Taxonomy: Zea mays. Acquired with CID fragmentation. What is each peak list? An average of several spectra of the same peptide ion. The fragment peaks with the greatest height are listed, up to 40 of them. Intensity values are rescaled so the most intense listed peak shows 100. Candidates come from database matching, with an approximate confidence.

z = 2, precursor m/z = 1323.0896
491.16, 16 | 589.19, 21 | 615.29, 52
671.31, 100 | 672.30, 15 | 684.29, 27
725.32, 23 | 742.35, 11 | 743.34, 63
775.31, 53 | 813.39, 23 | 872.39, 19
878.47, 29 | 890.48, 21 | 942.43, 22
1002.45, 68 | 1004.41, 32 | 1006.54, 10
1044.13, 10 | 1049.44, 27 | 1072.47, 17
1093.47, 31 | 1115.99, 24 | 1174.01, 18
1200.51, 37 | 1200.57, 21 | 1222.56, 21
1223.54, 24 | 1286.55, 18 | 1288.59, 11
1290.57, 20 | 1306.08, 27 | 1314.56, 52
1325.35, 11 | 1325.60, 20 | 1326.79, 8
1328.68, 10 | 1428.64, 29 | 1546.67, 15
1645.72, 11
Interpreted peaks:
671.31 y5
742.35 y6 +A
813.39 y7 +A
942.43 y8 +E
1286.55 y11 +SQE
1428.64 y13 +AA
775.31 b7
1002.45 b9 +NI
1288.59 b12 +SQA
725.32 y6-NH3
1072.47 b10-NH3
1200.51 b11-NH3
1314.56 precursor-NH3++
Putative IDs:
1. MAVNC[+57.0215]AQNISQAASQEEAAGFYER | very likely
Molecular formula: C109H169N33O40S2
Calculated monoisotopic mass: 2644.1646 Da
Intensity explained: 44%
Bonds covered: 9 of 23
Order not fixed by the main ion series: M1-Q7, N8-I9, S10-Q11, S14-E16, G20-R24